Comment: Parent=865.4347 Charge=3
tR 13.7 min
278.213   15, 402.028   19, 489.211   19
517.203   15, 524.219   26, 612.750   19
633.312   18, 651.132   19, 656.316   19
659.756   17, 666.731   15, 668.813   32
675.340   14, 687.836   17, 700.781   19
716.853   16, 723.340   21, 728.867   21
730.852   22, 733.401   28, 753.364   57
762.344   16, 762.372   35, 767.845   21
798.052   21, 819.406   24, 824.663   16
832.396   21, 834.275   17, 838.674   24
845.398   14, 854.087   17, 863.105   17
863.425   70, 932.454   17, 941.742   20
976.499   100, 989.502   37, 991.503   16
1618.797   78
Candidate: [+57.0215]-IPQSHIQQIC[+57.0215]ENILTSGENLSR
Conf.: 20%
Lower-ranked matches: IPQSH[+57.0215]IQQIC[+57.0215]ENILTSGENLSR (prob. 10%); another sequence or form (prob. 70%)
Measured neutral mass: 2593.282 Da
Marked peaks (top candidate):
m/z 976.499: y9
m/z 1618.797: b13
m/z 863.425: y8
m/z 753.364: b12²⁺
m/z 989.502: b8
m/z 762.372: y7
m/z 733.401: b6
m/z 687.836: b11-NH3²⁺
m/z 517.203: int. IC[+57.0215]EN
m/z 845.398: y8-H2O
m/z 675.340: y6

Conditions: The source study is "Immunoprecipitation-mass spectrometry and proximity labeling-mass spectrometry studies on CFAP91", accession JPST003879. The analysed material came from Mus musculus. Experimental condition: method: nanoLC-MS/MS, timsTOF Pro. Protein digestion was performed with trypsin.